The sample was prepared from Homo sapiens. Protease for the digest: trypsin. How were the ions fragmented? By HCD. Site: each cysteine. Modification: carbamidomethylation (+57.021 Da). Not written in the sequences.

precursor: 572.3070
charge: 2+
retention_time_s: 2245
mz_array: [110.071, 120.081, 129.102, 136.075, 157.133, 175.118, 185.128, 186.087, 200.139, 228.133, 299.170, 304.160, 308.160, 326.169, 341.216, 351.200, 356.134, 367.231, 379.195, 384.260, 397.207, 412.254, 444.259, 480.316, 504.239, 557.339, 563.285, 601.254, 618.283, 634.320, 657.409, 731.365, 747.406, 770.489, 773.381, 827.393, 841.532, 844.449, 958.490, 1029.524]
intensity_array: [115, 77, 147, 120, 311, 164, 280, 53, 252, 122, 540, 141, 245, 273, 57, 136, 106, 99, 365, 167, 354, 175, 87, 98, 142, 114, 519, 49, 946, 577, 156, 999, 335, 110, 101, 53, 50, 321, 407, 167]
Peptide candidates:
  LANLINAEER via the M+1 peak [90%]
Modified residues: none; Intensity explained: 56%; Species: Homo sapiens; Neutral mass: 1142.599 Da (M+1 peak); Order not fixed by the main ion series: A7-E8
Annotation: 157.133 = a_2 | 175.118 = y_1 | 185.128 = b_2 | 186.087 = int. AN | 200.139 = int. NL-CO | 228.133 = int. NL | 299.170 = b_3 | 304.160 = y_2 | 341.216 = int. NLI | 384.260 = a_4 | 412.254 = b_4 | 504.239 = y_4 | 601.254 = y_5-NH3 | 618.283 = y_5 | 731.365 = y_6 | 844.449 = y_7 | 958.490 = y_8 | 1029.524 = y_9